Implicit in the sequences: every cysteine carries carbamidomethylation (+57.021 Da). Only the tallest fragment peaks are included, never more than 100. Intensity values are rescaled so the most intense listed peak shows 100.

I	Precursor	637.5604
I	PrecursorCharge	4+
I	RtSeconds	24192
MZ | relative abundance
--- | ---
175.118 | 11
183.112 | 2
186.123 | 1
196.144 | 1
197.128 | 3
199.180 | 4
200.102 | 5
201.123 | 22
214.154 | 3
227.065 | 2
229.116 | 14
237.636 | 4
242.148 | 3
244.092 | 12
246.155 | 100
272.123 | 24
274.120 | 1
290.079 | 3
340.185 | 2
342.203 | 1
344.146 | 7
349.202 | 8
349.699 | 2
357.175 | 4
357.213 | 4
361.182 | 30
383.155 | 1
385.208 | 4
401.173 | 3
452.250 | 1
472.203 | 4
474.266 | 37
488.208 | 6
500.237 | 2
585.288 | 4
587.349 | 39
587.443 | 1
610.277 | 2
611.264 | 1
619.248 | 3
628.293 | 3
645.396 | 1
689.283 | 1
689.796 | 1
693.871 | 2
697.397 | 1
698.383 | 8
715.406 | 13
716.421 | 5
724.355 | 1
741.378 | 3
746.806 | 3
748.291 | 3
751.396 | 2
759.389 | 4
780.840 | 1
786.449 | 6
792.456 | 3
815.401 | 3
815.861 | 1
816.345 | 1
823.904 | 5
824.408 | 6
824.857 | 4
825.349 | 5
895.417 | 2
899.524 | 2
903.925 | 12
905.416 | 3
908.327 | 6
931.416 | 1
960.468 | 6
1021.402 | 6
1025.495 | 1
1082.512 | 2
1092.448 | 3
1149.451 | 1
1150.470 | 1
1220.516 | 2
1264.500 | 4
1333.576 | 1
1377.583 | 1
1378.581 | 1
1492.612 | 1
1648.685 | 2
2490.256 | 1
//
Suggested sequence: GVDLDQLCEMSREDLAQLLDAR
Assignment confidence: 0.99
PTMs: only the fixed ones; Molecular formula: C104H175N31O39S2; Intensity explained: 82%; Protein match: 40S ribosomal protein S15 (TRIADDRAFT_35692, B3RSP2); Order not fixed by the main ion series: G1-D3, S11-D14
Ion assignments: [(246.155, "y2"), (587.349, "y5"), (474.266, "y4"), (361.182, "y3"), (272.123, "b3"), (201.123, "int. DL-CO"), (229.116, "int. DL"), (715.406, "y6"), (903.925, "y15++"), (244.092, "int. DQ"), (175.118, "y1"), (698.383, "y6-NH3"), (349.202, "y6-H2O++"), (344.146, "int. DLD"), (960.468, "y16++"), (488.208, "int. SRED"), (824.408, "y14++ isotope"), (786.449, "y7"), (200.102, "int. AQ"), (823.904, "y14++"), (357.175, "int. LDQ"), (357.213, "a4"), (824.857, "b14++"), (472.203, "int. DLDQ"), (385.208, "b4"), (237.636, "y4++"), (759.389, "y13++"), (815.401, "y14-NH3++"), (290.079, "int. CE"), (214.154, "int. QL-CO"), (741.378, "b7"), (242.148, "int. QL"), (628.293, "b6"), (693.871, "y12++"), (895.417, "y15-NH3++"), (1648.685, "b14"), (500.237, "b5"), (899.524, "y8"), (610.277, "b6-H2O"), (611.264, "b6-NH3"), (342.203, "int. LLD"), (697.397, "y6-H2O"), (724.355, "b7-NH3"), (274.120, "int. LC")]

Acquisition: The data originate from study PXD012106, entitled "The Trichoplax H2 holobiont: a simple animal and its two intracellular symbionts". The material is from Trichoplax sp. H2. Experimental condition: material: whole animals. Digestion of the proteins employed trypsin. Instrument: Q Exactive (fragmentation by HCD).